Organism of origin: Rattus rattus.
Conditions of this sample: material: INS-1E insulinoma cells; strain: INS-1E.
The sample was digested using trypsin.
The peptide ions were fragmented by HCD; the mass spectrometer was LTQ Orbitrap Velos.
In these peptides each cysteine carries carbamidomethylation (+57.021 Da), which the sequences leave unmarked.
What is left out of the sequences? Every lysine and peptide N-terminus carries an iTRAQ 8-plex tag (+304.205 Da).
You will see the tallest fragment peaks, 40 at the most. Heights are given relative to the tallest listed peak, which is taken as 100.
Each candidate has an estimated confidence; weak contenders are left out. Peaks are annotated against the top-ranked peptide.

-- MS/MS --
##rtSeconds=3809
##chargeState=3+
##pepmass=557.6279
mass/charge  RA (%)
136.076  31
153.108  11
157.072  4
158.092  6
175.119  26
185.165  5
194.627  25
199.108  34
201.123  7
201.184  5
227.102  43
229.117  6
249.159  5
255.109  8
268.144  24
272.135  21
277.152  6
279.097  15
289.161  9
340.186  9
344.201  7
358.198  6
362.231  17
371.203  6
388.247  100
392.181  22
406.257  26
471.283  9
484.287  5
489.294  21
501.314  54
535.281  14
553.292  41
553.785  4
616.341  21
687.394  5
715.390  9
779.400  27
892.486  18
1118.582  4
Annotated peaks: {"136.076": "immonium Y", "158.092": "y1-NH3", "175.119": "y1", "199.108": "int. PE-CO", "201.123": "int. DL-CO", "227.102": "int. PE", "229.117": "int. DL", "249.159": "int. LY-CO", "272.135": "y2-NH3", "277.152": "int. LY", "279.097": "int. YD", "289.161": "y2", "340.186": "int. PEL", "371.203": "y3-NH3", "392.181": "int. LYD", "406.257": "b1", "484.287": "y4-NH3", "489.294": "b2-CH4SO", "501.314": "y4", "535.281": "b2-H2O", "553.292": "b2", "616.341": "y5", "715.390": "b4-CH4SO", "1118.582": "y9"}
Shortlist:
1. TM(+15.99)PELYDLVNR (secure)
Elemental formula: C66[13C]7H119N18[15N]O23S
Theoretical neutral mass: 1669.8652 Da
Mass error: -2.0 ppm
Backbone bonds with an ion: 6 of 10
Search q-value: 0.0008
Source protein: Tissue alpha-L-fucosidase (Fuca1, P17164)
Position in protein: 207-217
Neutral mass: 1669.862 Da